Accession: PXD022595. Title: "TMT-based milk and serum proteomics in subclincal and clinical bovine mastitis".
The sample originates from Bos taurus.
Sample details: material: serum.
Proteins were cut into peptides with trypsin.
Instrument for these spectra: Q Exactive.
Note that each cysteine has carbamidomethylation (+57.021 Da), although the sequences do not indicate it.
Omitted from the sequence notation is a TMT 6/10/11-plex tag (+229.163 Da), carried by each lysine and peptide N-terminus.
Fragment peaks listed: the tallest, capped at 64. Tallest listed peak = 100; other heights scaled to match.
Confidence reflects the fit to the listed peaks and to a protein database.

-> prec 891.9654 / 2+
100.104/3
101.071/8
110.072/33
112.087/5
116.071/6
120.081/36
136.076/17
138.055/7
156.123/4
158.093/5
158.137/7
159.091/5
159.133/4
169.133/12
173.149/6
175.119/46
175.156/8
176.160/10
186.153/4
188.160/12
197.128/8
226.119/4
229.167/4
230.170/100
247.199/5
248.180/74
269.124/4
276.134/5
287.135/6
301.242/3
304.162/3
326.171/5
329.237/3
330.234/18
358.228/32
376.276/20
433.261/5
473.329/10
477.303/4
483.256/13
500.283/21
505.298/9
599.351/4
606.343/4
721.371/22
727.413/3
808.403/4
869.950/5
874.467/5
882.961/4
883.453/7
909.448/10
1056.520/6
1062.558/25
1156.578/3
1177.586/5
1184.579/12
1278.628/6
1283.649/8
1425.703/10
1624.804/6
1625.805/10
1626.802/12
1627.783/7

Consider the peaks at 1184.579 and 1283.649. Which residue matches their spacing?
The two peaks differ by 99.070; this matches valine (V), residue mass 99.068.

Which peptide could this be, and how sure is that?
QFTDSTFQVPVQ(+0.98)R (prob. 99%)

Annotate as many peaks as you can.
{"101.07": "imm. Q", "112.09": "imm. R-NH3", "120.08": "imm. F", "158.09": "y1-NH3", "169.13": "internal VP-CO", "175.12": "y1", "197.13": "internal VP", "230.17": "intact tag", "276.13": "internal FQ", "287.14": "y2-NH3", "304.16": "y2", "326.17": "internal PVQ(+0.98)", "330.23": "a1", "358.23": "b1", "477.30": "a2", "483.26": "y4-NH3", "500.28": "y4", "505.30": "b2", "599.35": "y5", "606.34": "b3", "721.37": "b4", "727.41": "y6", "808.40": "b5", "882.96": "p-H2O 2+", "883.45": "p-NH3 2+", "909.45": "b6", "1056.52": "b7", "1062.56": "y9", "1156.58": "a8", "1177.59": "y10", "1184.58": "b8", "1278.63": "y11", "1283.65": "b9", "1425.70": "y12"}

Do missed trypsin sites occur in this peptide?
No site was missed.

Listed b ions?
b1, b2, b3, b4, b5, b6, b7, b8 and b9.